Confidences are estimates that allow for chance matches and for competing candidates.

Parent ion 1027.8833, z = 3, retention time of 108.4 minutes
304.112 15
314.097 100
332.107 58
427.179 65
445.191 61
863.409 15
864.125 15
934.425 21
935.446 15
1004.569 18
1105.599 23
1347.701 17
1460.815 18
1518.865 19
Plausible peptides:
1. (ac)-SDSIISFAAFILADAGLEITSDNLLTITK (60%)
Neutral mass: 3080.628 Da
Peak assignments:
- a3, 304.112
- b3-18, 314.097
- b3, 332.107
- b4-18, 427.179
- b4, 445.191
- b8, 863.409
- y10, 1105.599
- y13, 1460.815

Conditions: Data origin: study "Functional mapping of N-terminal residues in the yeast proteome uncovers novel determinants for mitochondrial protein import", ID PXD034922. The sample analysed here came from Saccharomyces cerevisiae. Experimental condition: strain: BY4741; material: cells; genotype: wild type (untagged); treatment: untagged control; extract: IgG affinity purification of translating ribosomes (sel-TRAP). Enzymatic digestion was performed using trypsin. Note that the data were acquired on Q Exactive with HCD fragmentation.